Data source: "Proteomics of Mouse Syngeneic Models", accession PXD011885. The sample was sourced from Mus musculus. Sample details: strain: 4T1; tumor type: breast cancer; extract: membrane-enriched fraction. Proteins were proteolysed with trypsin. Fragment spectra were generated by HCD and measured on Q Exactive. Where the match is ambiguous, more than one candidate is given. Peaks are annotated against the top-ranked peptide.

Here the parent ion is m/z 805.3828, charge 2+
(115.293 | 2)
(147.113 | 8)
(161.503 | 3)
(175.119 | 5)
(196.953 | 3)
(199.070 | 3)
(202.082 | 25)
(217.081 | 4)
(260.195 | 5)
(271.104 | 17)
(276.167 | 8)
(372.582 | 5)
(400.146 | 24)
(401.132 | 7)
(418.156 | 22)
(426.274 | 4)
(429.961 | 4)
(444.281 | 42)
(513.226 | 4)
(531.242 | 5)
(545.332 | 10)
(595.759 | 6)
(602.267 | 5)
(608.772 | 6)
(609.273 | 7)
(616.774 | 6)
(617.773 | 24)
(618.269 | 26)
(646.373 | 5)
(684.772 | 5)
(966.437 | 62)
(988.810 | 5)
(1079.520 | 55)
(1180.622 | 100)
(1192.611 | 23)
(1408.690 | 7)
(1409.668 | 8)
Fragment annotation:
147.113 y1
260.195 y2
444.281 y4
545.332 y5
646.373 y6
966.437 y8
1079.520 y9
1192.611 y10
1408.690 y12
202.082 b2
418.156 b4
531.242 b5
426.274 y4-H2O
271.104 b3-H2O
400.146 b4-H2O
401.132 b4-NH3
513.226 b5-H2O
199.070 SE-H2O internal
217.081 SE internal
Leading candidate: SNSEIIC(cam)C(cam)TTPSLK
Estimated confidence: 0.99
Modifications: carbamidomethylation on C7 and carbamidomethylation on C8 | Precursor mass error: +1.4 ppm | Intensity explained: 59% | Backbone bonds with an ion: 9 of 13 | Organism: Mus musculus | Residues whose order the peaks leave open: S1-N2, S3-E4, P11-S12